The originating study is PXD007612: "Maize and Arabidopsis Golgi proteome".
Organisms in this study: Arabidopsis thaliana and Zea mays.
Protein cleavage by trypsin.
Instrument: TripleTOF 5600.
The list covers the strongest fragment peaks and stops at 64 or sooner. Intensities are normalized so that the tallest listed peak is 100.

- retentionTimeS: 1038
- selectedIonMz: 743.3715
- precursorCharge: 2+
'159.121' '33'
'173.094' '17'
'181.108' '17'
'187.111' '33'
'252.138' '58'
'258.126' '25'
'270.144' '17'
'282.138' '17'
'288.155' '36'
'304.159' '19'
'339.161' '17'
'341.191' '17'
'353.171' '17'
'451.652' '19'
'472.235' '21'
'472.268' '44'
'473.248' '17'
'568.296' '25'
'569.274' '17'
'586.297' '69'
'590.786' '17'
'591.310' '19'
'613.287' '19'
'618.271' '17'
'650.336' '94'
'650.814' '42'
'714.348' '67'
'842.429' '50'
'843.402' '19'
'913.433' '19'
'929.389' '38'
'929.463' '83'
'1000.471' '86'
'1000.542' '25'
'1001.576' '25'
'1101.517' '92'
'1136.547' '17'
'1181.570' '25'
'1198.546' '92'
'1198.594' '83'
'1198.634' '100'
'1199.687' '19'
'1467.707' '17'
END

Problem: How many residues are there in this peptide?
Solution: Number of residues: 14.

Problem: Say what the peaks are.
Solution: 304.159: y2 +ER, 472.268: y4 +PA, 586.297: y5 +N, 714.348: y6 +Q, 842.429: y7 +Q, 929.463: y8 +S, 1000.471: y9 +A, 1101.517: y10 +T, 1198.594: y11 +P, 650.336: y12++ +T, 187.111: b2 +SV, 288.155: b3 +T, 568.296: y5-H2O, 569.274: y5-NH3, 1181.570: y11-NH3, 590.786: y11-H2O++, 270.144: b3-H2O, 173.094: TA internal

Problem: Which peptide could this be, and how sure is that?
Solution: SVTPTASQQNPAER 99%

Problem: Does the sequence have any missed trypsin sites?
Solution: None.

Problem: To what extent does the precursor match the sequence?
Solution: +4.4 ppm, based on a calculated m/z of 743.3682.

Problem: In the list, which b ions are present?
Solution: b2 and b3.

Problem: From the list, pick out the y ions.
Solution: y2, y4, y5, y6, y7, y8, y9, y10, y11 and y12.